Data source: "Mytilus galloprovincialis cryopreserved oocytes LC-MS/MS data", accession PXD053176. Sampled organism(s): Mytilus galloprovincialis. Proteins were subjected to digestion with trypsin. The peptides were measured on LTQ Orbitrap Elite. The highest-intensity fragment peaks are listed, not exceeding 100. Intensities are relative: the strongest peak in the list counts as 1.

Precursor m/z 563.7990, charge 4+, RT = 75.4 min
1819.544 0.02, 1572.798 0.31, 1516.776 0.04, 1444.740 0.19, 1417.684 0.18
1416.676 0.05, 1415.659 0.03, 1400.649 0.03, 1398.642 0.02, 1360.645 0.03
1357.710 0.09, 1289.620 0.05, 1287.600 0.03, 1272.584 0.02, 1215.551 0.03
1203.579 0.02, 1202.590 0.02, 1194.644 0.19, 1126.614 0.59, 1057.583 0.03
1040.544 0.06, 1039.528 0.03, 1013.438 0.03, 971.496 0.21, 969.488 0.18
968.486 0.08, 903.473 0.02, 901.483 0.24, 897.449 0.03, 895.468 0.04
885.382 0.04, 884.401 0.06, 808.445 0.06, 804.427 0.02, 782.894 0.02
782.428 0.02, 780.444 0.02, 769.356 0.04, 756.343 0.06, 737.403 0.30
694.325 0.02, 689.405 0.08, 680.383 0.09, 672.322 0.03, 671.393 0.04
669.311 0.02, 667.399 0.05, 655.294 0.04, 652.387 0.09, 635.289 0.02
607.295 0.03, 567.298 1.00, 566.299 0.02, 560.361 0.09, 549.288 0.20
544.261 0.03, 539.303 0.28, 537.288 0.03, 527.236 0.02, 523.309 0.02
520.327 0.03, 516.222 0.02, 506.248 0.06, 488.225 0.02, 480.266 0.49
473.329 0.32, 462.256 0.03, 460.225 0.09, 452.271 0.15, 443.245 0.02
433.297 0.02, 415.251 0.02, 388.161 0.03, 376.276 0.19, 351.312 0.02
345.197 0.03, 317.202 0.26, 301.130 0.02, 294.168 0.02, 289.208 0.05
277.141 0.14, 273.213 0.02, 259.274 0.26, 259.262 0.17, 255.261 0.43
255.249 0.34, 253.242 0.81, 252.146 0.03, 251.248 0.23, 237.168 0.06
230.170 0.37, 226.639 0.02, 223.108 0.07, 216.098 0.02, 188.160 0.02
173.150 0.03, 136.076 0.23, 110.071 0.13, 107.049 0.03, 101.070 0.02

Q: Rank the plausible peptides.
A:
#1 (tmt)-SYSIGASYHRPDESPK(tmt) (99%)

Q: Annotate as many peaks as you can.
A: 376.276 is y(1) +K(tmt) | 473.329 is y(2) +P | 237.168 is y(2)++ | 560.361 is y(3) +S | 689.405 is y(4) +E | 804.427 is y(5) +D | 901.483 is y(6) +P | 1057.583 is y(7) +R | 1194.644 is y(8) +H | 1357.710 is y(9) +Y | 1444.740 is y(10) +S | 1572.798 is y(12) +GA | 968.486 is y(15)++ +YSI | 317.202 is b(1) +(tmt)-S | 480.266 is b(2) +Y | 567.298 is b(3) +S | 680.383 is b(4) +I | 737.403 is b(5) +G | 808.445 is b(6) +A | 895.468 is b(7) +S | 671.393 is y(4)-H2O | 462.256 is b(2)-H2O | 549.288 is b(3)-H2O | 289.208 is a(1) | 452.271 is a(2) | 539.303 is a(3) | 652.387 is a(4) | 780.444 is a(6) | 216.098 is int GAS | 294.168 is int HR | 301.130 is int YH | 388.161 is int SYH | 506.248 is int HRPD | 544.261 is int SYHR | 110.071 is H immonium | 136.076 is Y immonium | 230.170 is intact tag